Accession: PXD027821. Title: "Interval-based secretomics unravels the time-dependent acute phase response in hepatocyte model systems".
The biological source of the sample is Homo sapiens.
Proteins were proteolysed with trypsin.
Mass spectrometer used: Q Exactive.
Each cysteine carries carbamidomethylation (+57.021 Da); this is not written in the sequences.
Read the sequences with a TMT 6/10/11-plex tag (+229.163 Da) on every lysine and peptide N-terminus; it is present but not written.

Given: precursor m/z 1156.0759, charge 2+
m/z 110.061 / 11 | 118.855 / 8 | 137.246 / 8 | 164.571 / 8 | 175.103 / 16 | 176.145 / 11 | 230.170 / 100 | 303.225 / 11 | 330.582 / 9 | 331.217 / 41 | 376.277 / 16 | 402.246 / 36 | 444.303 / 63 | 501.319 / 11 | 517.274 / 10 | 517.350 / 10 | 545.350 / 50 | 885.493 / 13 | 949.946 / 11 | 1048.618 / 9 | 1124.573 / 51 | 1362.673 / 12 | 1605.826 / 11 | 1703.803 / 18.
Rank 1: TLTPAGDLQETFSGM[Oxidation]DQVR (90%)
Monoisotopic mass: 2310.1365 Da
Explained intensity: 64%
Bonds covered: 6 of 18
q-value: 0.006
Protein's organism: Homo sapiens
Peak annotations:
m/z 110.061 / 11 (unknown) | 118.855 / 8 (unknown) | 137.246 / 8 (unknown) | 164.571 / 8 (unknown) | 175.103 / 16 (unknown) | 176.145 / 11 (unknown) | 230.170 / 100 (tag ion) | 303.225 / 11 (a1) | 330.582 / 9 (unknown) | 331.217 / 41 (b1) | 376.277 / 16 (unknown) | 402.246 / 36 (y3) | 444.303 / 63 (b2) | 501.319 / 11 (unknown) | 517.274 / 10 (y4) | 517.350 / 10 (a3) | 545.350 / 50 (b3) | 885.493 / 13 (b7) | 949.946 / 11 (unknown) | 1048.618 / 9 (unknown) | 1124.573 / 51 (unknown) | 1362.673 / 12 (y12-CH4SO) | 1605.826 / 11 (unknown) | 1703.803 / 18 (unknown).